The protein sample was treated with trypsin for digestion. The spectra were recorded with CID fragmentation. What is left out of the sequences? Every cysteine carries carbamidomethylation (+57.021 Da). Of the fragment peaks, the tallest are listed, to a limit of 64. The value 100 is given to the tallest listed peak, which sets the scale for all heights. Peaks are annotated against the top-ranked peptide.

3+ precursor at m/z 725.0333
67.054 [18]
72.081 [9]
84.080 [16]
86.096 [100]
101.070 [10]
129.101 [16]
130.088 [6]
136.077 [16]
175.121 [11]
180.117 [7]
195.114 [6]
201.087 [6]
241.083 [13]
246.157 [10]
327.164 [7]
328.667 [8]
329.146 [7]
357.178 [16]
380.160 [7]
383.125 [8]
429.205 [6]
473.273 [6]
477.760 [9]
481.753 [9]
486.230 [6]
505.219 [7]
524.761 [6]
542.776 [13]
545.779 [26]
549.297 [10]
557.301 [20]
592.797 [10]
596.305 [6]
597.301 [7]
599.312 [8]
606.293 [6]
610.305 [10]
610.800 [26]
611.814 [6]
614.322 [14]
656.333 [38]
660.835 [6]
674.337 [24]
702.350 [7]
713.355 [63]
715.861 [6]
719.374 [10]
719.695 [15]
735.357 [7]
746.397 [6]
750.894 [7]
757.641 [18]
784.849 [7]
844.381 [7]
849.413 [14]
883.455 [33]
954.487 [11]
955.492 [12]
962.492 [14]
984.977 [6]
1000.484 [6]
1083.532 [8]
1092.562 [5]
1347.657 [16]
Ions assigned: imm V 72.081, imm K-NH3 84.080, imm Q 101.070, y1-H2O 129.101, y1-NH3 130.088, imm Y 136.077, b8^2 481.753, b9^2 545.779, y16^3 596.305, y11^2 606.293, b10^2 610.305, y14-H2O^2 746.397, y9 954.487, y9 isotope 955.492, b8 962.492, y10 1083.532
Assignment: KEEYNVKAQESNPPSVPEK (0.60)